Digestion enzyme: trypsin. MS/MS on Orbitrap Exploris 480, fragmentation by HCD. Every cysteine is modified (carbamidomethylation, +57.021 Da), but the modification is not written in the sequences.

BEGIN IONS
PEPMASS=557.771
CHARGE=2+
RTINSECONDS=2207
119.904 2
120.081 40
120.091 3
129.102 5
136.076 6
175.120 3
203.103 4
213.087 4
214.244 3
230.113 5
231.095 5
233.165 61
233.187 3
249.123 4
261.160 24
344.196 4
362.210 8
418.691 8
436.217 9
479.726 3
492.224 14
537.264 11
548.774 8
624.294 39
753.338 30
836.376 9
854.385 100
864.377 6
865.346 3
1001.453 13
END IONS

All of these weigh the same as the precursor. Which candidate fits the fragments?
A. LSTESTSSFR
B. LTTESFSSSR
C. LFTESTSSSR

Option C, LFTESTSSSR. Matched b and y ions per candidate: 2 for A, 3 for B and 9 for C.

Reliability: 99%
Assignments: imm F at 120.081 | y1+ at 175.120 | int TE-CO at 203.103 | int TE-H2O at 213.087 | int TE at 231.095 | a2+ at 233.165 | int FT at 249.123 | b2+ at 261.160 | b3-H2O+ at 344.196 | b3+ at 362.210 | y8-H2O++ at 418.691 | y4+ at 436.217 | y9-H2O++ at 492.224 | y5+ at 537.264 | p-H2O++ at 548.774 | y6+ at 624.294 | y7+ at 753.338 | y8-H2O+ at 836.376 | y8+ at 854.385 | y9+ at 1001.453